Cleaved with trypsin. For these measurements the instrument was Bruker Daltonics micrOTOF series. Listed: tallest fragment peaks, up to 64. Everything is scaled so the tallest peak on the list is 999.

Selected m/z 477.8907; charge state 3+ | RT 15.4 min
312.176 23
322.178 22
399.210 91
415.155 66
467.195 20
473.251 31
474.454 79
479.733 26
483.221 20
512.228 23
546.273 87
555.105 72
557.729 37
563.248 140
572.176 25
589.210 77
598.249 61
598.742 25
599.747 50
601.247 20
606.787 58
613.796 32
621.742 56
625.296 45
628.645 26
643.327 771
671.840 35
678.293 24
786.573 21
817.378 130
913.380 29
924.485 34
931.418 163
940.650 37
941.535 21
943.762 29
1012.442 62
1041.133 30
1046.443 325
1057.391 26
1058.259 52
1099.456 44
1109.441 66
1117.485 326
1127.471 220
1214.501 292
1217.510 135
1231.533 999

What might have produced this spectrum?
1. SINADNC[Propionamide]PFSHR (high, 90%)

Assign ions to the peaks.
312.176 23 y_2
322.178 22 none
399.210 91 y_3
415.155 66 int(NADN)
467.195 20 none
473.251 31 none
474.454 79 none
479.733 26 none
483.221 20 b_5-H2O
512.228 23 none
546.273 87 y_4
555.105 72 none
557.729 37 none
563.248 140 none
572.176 25 none
589.210 77 none
598.249 61 b_6-NH3
598.742 25 none
599.747 50 none
601.247 20 none
606.787 58 none
613.796 32 none
621.742 56 none
625.296 45 none
628.645 26 none
643.327 771 y_5
671.840 35 none
678.293 24 none
786.573 21 none
817.378 130 y_6
913.380 29 none
924.485 34 none
931.418 163 y_7
940.650 37 none
941.535 21 none
943.762 29 none
1012.442 62 none
1041.133 30 none
1046.443 325 y_8
1057.391 26 none
1058.259 52 none
1099.456 44 y_9-H2O
1109.441 66 none
1117.485 326 y_9
1127.471 220 none
1214.501 292 y_10-NH3
1217.510 135 none
1231.533 999 y_10

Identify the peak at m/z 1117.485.
It is y_9 at m/z 1117.485: the last 9 residues (ADNCPFSHR), charge 1+.

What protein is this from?
Secreted protein (P43SY_003259, A0AAD5LY09, Pythium insidiosum), residues 78 to 89 (shared; other genes: 3).